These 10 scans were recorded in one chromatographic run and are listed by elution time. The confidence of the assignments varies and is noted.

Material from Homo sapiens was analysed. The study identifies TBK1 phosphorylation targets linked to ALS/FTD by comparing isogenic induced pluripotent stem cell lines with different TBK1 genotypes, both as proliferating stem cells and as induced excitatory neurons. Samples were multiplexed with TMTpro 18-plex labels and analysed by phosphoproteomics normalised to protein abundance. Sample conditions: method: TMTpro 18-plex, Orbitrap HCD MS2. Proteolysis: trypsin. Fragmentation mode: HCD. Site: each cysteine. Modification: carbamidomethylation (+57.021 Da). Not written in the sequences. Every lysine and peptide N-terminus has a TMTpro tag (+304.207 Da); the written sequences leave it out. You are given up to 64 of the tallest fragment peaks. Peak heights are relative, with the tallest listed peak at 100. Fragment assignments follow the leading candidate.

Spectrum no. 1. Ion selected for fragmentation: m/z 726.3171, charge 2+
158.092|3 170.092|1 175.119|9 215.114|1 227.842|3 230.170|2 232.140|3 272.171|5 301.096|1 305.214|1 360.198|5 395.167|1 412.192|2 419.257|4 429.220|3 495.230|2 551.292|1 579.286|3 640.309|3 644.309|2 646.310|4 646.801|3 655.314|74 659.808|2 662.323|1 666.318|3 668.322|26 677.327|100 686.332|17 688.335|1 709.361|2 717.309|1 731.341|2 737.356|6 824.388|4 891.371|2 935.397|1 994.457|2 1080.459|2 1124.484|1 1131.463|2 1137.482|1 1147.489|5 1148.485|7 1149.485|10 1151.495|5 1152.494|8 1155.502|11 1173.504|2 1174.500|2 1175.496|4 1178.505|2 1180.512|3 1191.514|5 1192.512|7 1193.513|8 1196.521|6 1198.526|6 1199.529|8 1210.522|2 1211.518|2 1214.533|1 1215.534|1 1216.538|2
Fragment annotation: 175.119 -> y1 +R | 232.140 -> y2 +G | 360.198 -> y3 +Q | 419.257 -> b1 +N | 579.286 -> b2 +C | 666.318 -> b3 +S | 737.356 -> b4 +A | 824.388 -> b5 +S | 158.092 -> y1-NH3 | 215.114 -> y2-NH3 | 429.220 -> y4-H3PO4 | 688.335 -> y7-H3PO4 | 935.397 -> y9-H3PO4 | 994.457 -> b7-H3PO4 | 551.292 -> a2 | 709.361 -> a4 | 677.327 -> precursor-H3PO4^2 | 717.309 -> precursor-H2O^2 | 305.214 -> whole tag
Peptide call: NCSASTS[Phospho]QGR (low, 55%); alternatively NCSAST[Phospho]SQGR (low, 40%)
The doubt is over which residue is modified.
Species: Homo sapiens

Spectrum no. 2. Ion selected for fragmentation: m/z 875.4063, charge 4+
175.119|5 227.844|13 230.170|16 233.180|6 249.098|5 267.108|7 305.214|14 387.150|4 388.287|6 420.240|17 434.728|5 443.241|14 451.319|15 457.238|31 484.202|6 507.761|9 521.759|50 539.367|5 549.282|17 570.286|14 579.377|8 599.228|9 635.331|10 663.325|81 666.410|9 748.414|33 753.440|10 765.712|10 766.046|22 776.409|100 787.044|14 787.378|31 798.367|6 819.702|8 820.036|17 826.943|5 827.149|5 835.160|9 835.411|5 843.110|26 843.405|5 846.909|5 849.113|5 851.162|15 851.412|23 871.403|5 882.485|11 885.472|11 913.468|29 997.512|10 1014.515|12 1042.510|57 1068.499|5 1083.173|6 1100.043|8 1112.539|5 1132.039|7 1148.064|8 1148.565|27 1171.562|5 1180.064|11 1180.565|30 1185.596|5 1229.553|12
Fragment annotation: 451.319 -> y1 +K | 579.377 -> y2 +Q | 666.410 -> y3 +S | 753.440 -> y4 +S | 882.485 -> y5 +E | 997.512 -> y6 +D | 1112.539 -> y7 +D | 819.702 -> y16^3 | 420.240 -> b1 +D | 549.282 -> b2 +E | 663.325 -> b3 +N | 776.409 -> b4 +L | 913.468 -> b5 +H | 457.238 -> b5^2 | 1042.510 -> b6 +E | 521.759 -> b6^2 | 570.286 -> b7^2 +P | 1180.064 -> y16-H3PO4^2 | 635.331 -> a3 | 748.414 -> a4 | 885.472 -> a5 | 1014.515 -> a6 | 249.098 -> internal HE-H2O | 267.108 -> internal HE | 387.150 -> internal PSSD | 484.202 -> internal PPSSD | 599.228 -> internal PPSSDD | 305.214 -> whole tag | 820.036 -> y16^3 13C
Peptide call: DENLHEPPSSDDM[Oxidation]KS[Phospho]DDESSQK (very low, 35%); alternatively DENLHEPPSS[Phospho]DDM[Oxidation]KSDDESSQK (very low, 30%); alternatively DENLHEPPS[Phospho]SDDM[Oxidation]KSDDESSQK (very low, 30%)
The doubt is over which residue is modified.
Species: Homo sapiens

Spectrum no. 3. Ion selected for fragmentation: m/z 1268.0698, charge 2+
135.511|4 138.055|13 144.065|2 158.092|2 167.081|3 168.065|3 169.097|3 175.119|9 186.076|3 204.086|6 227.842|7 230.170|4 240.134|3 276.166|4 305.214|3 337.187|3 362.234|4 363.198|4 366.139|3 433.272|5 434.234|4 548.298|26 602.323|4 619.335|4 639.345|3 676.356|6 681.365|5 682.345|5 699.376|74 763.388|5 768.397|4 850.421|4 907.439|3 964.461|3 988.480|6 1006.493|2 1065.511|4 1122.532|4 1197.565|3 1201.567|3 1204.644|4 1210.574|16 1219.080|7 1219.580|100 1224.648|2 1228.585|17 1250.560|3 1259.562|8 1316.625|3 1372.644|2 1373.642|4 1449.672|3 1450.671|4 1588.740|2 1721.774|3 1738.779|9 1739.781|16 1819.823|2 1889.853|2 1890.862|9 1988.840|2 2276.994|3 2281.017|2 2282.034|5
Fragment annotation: 175.119 -> y1 +R | 276.166 -> y2 +T | 363.198 -> y3 +S | 434.234 -> y4 +A | 602.323 -> y6 +PA | 699.376 -> y7 +P | 362.234 -> b1 +G | 433.272 -> b2 +A | 548.298 -> b3 +D | 619.335 -> b4 +A | 676.356 -> b5 +G | 763.388 -> b6 +S | 850.421 -> b7 +S | 907.439 -> b8 +G | 964.461 -> b9 +G | 1065.511 -> b10 +T | 1122.532 -> b11 +G | 1219.580 -> b12 +P | 1449.672 -> b14 +TE | 158.092 -> y1-NH3 | 681.365 -> y7-H2O | 682.345 -> y7-NH3 | 768.397 -> y8-H3PO4 | 988.480 -> y10-H3PO4 | 1372.644 -> y14-H3PO4 | 1889.853 -> y21-H3PO4 | 1201.567 -> b12-H2O | 1738.779 -> b17-H3PO4 | 1219.080 -> precursor-H3PO4^2 | 1259.562 -> precursor-NH3^2 | 169.097 -> internal PA | 240.134 -> internal PAA | 337.187 -> internal PPAA | 305.214 -> whole tag | 1373.642 -> y14-H3PO4 13C | 1450.671 -> b14 13C | 1739.781 -> b17-H3PO4 13C
Peptide call: GADAGSSGGTGPTEGYS[Phospho]PPAASTR (very high, 99%)
Error: +0.1 ppm
Bonds covered: 19 of 23
Species: Homo sapiens

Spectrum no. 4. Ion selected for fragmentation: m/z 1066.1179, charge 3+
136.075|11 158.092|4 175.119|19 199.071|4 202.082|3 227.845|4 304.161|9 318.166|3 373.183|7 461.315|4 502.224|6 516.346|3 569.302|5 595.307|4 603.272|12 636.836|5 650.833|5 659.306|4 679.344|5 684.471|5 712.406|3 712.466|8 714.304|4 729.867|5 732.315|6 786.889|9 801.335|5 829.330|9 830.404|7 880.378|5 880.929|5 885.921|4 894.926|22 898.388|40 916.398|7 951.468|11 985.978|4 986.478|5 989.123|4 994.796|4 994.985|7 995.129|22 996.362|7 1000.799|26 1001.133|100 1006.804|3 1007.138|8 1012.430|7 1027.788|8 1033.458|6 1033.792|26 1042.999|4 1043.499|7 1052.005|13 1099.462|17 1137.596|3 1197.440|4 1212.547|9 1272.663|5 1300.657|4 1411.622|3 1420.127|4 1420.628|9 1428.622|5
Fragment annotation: 175.119 -> y1 +R | 304.161 -> y2 +E | 461.315 -> b1 +R | 1137.596 -> b8 | 569.302 -> b8^2 | 1300.657 -> b9 +Y | 650.833 -> b9^2 | 679.344 -> b10^2 +G | 729.867 -> b11^2 +T | 786.889 -> b12^2 +N | 830.404 -> b13^2 +S | 894.926 -> b14^2 +E | 951.468 -> b15^2 +L | 158.092 -> y1-NH3 | 373.183 -> y3-H3PO4 | 502.224 -> y4-H3PO4 | 603.272 -> y5-H3PO4 | 732.315 -> y6-H3PO4 | 916.398 -> y8-H3PO4 | 996.362 -> y8-H2O | 1197.440 -> y10-H3PO4 | 712.406 -> b4-NH3 | 885.921 -> b14-H2O^2 | 985.978 -> b16-H3PO4^2 | 1042.999 -> b17-H3PO4^2 | 1272.663 -> a9 | 1033.458 -> precursor-H3PO4^3 | 136.075 -> imm Y | 986.478 -> b16-H3PO4^2 13C | 1043.499 -> b17-H3PO4^2 13C
Peptide call: RGPNYTSGYGTNSELS[Phospho]NPSETES[Phospho]ER (moderate, 65%); alternatively RGPNYTSGYGTNSELSNPS[Phospho]ETES[Phospho]ER (very low, 35%)
The doubt is over which residue is modified.
Species: Homo sapiens

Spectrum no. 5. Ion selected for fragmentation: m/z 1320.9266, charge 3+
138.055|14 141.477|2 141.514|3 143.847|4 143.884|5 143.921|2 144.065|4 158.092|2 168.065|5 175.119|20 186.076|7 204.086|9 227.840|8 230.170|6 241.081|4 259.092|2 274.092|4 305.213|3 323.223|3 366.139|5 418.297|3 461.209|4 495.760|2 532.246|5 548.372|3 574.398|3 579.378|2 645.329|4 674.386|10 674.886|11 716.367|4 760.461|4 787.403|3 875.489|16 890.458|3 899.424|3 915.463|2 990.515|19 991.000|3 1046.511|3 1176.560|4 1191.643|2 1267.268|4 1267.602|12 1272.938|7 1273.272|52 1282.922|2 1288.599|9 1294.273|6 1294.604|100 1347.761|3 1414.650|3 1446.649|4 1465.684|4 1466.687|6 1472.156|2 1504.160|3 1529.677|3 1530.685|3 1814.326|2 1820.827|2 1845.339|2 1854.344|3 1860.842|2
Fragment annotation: 175.119 -> y1 +R | 461.209 -> y4 +GND | 532.246 -> y5 +A | 645.329 -> y6 +L | 716.367 -> y7 +A | 787.403 -> y8 +A | 915.463 -> y9 +Q | 1347.761 -> y10 +K | 674.386 -> y10^2 | 418.297 -> b1 +L | 574.398 -> b2 +R | 760.461 -> b4 +GE | 875.489 -> b5 +D | 990.515 -> b6 +D | 495.760 -> b6^2 | 1414.650 -> b9 +YNM[Oxidation] | 1529.677 -> b10 +D | 158.092 -> y1-NH3 | 1465.684 -> b10-CH4SO | 305.213 -> whole tag | 674.886 -> y10^2 13C | 1466.687 -> b10-CH4SO 13C | 1530.685 -> b10 13C
Peptide call: LRGEDDYNM[Oxidation]DENEAES[Phospho]ETDKQAALAGNDR (moderate, 65%); alternatively LRGEDDYNM[Oxidation]DENEAESET[Phospho]DKQAALAGNDR (very low, 30%)
The doubt is over which residue is modified.
Species: Homo sapiens

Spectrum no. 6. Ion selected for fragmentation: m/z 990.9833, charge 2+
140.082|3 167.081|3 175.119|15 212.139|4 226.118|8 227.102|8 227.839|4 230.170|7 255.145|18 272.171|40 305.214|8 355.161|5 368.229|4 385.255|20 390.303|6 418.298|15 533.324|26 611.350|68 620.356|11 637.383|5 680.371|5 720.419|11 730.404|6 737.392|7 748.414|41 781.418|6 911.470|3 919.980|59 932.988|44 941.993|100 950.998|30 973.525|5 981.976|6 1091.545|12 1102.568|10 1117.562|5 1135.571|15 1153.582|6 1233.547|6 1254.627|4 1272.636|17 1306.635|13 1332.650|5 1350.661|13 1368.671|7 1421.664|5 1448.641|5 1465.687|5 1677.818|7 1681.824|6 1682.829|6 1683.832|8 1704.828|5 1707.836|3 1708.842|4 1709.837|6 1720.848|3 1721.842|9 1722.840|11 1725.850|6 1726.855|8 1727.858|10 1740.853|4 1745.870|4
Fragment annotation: 175.119 -> y1 +R | 272.171 -> y2 +P | 385.255 -> y3 +L | 611.350 -> y5 +PE | 1233.547 -> y10 | 1448.641 -> y12 +SQ | 418.298 -> b1 +L | 533.324 -> b2 +D | 620.356 -> b3 +S | 748.414 -> b4 +Q | 973.525 -> b6 +PQ | 1102.568 -> b7 +E | 255.145 -> y2-NH3 | 368.229 -> y3-NH3 | 680.371 -> y6-H3PO4 | 781.418 -> y7-H3PO4 | 1135.571 -> y10-H3PO4 | 1350.661 -> y12-H3PO4 | 1465.687 -> y13-H3PO4 | 730.404 -> b4-H2O | 1272.636 -> b9-H3PO4 | 390.303 -> a1 | 720.419 -> a4 | 941.993 -> precursor-H3PO4^2 | 981.976 -> precursor-H2O^2 | 226.118 -> internal QP | 227.102 -> internal PE | 355.161 -> internal PQE | 305.214 -> whole tag
Peptide call: LDSQPQETS[Phospho]PELPR (very high, 98%)
Error: -0.3 ppm
Bonds covered: 10 of 13
Species: Homo sapiens

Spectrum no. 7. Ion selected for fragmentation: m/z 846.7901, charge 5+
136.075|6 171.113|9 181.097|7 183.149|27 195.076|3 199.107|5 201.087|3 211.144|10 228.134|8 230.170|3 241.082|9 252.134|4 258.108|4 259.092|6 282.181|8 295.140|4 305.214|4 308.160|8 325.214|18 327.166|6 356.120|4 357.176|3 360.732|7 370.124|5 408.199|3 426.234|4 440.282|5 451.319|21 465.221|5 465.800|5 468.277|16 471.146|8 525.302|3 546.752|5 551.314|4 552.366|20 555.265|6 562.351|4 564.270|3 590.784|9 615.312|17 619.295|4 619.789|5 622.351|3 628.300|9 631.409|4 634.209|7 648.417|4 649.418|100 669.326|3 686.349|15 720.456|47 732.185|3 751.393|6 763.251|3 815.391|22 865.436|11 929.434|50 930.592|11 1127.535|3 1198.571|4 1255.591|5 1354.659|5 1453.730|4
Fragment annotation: 451.319 -> y1 +K | 552.366 -> y2 +T | 649.418 -> y3 +P | 325.214 -> y3^2 | 720.456 -> y4 +A | 360.732 -> y4^2 | 930.592 -> y6 +PI | 465.800 -> y6^2 | 468.277 -> b1 +Y | 615.312 -> b2 +M[Oxidation] | 686.349 -> b3 +A | 815.391 -> b4 +E | 929.434 -> b5 +N | 1127.535 -> b7 +PT | 1198.571 -> b8 +A | 1255.591 -> b9 +G | 1354.659 -> b10 +V | 1453.730 -> b11 +V | 631.409 -> y3-H2O | 551.314 -> b2-CH4SO | 622.351 -> b3-CH4SO | 751.393 -> b4-CH4SO | 865.436 -> b5-CH4SO | 440.282 -> a1 | 171.113 -> internal PT-CO | 181.097 -> internal PT-H2O | 183.149 -> internal PI-CO | 199.107 -> internal PT | 201.087 -> internal AE | 211.144 -> internal PI | 228.134 -> internal VQ | 241.082 -> internal EE-H2O | 258.108 -> internal QE | 259.092 -> internal EE | 282.181 -> internal PIA | 327.166 -> internal PTAG | 357.176 -> internal VQE | 426.234 -> internal PTAGV | 525.302 -> internal PTAGVV | 136.075 -> imm Y | 305.214 -> whole tag
Peptide call: YM[Oxidation]AENPTAGVVQEEEEDNLEYDS[Phospho]DGNPIAPTK (moderate, 70%); alternatively YM[Oxidation]AENPTAGVVQEEEEDNLEY[Phospho]DSDGNPIAPTK (very low, 20%)
The doubt is over which residue is modified.
Species: Homo sapiens

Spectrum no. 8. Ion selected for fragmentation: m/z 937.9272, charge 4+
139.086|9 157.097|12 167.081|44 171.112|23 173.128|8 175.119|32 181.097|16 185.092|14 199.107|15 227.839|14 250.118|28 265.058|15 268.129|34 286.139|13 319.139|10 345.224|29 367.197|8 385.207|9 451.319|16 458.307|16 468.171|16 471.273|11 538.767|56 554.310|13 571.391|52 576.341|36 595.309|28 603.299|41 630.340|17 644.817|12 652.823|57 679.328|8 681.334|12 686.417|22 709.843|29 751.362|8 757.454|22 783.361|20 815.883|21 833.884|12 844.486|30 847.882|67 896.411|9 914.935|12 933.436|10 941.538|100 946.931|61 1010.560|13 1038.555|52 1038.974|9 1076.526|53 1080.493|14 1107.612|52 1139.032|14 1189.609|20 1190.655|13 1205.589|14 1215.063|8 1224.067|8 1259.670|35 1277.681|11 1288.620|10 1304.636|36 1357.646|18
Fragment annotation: 175.119 -> y1 +R | 345.224 -> y3 +GL | 458.307 -> y4 +L | 571.391 -> y5 +L | 686.417 -> y6 +D | 757.454 -> y7 +A | 844.486 -> y8 +S | 941.538 -> y9 +P | 471.273 -> y9^2 | 1205.589 -> y11 +PS[Phospho] | 603.299 -> y11^2 | 576.341 -> b2 +RD | 1076.526 -> b7 | 538.767 -> b7^2 | 1189.609 -> b8 +I | 595.309 -> b8^2 | 1010.560 -> y10-H3PO4 | 1107.612 -> y11-H3PO4 | 554.310 -> y11-H3PO4^2 | 1288.620 -> y12-H3PO4 | 644.817 -> y12-H3PO4^2 | 1080.493 -> b18-NH3^2 | 933.436 -> precursor-H2O^4 | 157.097 -> internal PS-CO | 167.081 -> internal PS-H2O | 171.112 -> internal LG | 181.097 -> internal PT-H2O | 185.092 -> internal PS | 199.107 -> internal PT | 265.058 -> internal PS[Phospho] | 268.129 -> internal TPS-H2O | 286.139 -> internal TPS | 385.207 -> internal PSTV
Peptide call: RDPSSNDINGGM[Oxidation]EPTPSTVST[Phospho]PS[Phospho]PSADLLGLR (moderate, 80%); alternatively another sequence or form (very low, 20%)

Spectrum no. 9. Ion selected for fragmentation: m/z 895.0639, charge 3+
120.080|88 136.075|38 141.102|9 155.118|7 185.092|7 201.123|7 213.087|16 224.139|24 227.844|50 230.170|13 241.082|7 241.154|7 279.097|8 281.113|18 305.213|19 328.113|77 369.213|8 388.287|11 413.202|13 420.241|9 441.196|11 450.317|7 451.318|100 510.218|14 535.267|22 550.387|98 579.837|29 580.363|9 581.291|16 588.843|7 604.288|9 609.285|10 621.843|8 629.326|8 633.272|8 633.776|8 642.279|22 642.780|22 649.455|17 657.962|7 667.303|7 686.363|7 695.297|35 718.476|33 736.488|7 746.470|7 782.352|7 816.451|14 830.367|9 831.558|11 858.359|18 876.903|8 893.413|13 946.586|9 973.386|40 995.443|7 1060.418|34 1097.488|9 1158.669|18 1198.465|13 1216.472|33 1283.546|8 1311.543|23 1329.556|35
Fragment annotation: 451.318 -> y1 +K | 550.387 -> y2 +V | 649.455 -> y3 +V | 816.451 -> y4 +S[Phospho] | 420.241 -> b1 +D | 535.267 -> b2 +D | 695.297 -> b3 +C | 858.359 -> b4 +Y | 973.386 -> b5 +D | 1060.418 -> b6 +S | 718.476 -> y4-H3PO4 | 831.558 -> y5-H3PO4 | 946.586 -> y6-H3PO4 | 1158.669 -> y8-H3PO4 | 579.837 -> y8-H3PO4^2 | 1216.472 -> b8-H3PO4 | 1329.556 -> b9-H3PO4 | 667.303 -> a3 | 830.367 -> a4 | 185.092 -> internal PD-CO | 213.087 -> internal PD | 279.097 -> internal YD | 328.113 -> internal PDD | 441.196 -> internal LPDD | 136.075 -> imm Y | 305.213 -> whole tag
Peptide call: DDCYDSSS[Phospho]LPDDIS[Phospho]VVK (low, 50%); alternatively DDCYDSS[Phospho]SLPDDIS[Phospho]VVK (low, 45%)
The doubt is over which residue is modified.
Species: Homo sapiens

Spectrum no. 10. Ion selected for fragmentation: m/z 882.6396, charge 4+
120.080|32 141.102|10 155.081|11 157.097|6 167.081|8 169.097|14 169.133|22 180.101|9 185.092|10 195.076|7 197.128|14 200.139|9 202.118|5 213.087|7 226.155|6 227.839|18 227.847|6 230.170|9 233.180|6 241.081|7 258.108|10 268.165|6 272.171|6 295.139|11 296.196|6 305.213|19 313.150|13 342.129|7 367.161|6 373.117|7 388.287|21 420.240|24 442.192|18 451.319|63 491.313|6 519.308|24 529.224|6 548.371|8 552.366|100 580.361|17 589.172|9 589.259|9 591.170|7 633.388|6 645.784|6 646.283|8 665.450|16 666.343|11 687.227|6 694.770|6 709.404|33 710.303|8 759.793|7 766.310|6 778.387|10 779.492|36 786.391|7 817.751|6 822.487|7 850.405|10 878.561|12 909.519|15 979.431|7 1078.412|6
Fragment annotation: 451.319 -> y1 +K | 552.366 -> y2 +T | 665.450 -> y3 +I | 779.492 -> y4 +N | 878.561 -> y5 +V | 420.240 -> b1 +D | 519.308 -> b2 +V | 666.343 -> b3 +M[Oxidation] | 979.431 -> b6-H3PO4 | 491.313 -> a2 | 157.097 -> internal SP-CO | 167.081 -> internal SP-H2O | 185.092 -> internal SP | 258.108 -> internal QE | 295.139 -> internal PSQ-H2O | 313.150 -> internal PSQ | 442.192 -> internal PSQE | 589.259 -> internal PSQEF | 120.080 -> imm F | 305.213 -> whole tag
Peptide call: DVM[Oxidation]S[Phospho]DET[Phospho]NNEETESPSQEFVNITK (low, 45%); alternatively DVM[Oxidation]S[Phospho]DETNNEETES[Phospho]PSQEFVNITK (very low, 30%); alternatively DVM[Oxidation]S[Phospho]DETNNEETESPS[Phospho]QEFVNITK (very low, 5%); alternatively another sequence or form (very low, 20%)
The doubt is over which residue is modified.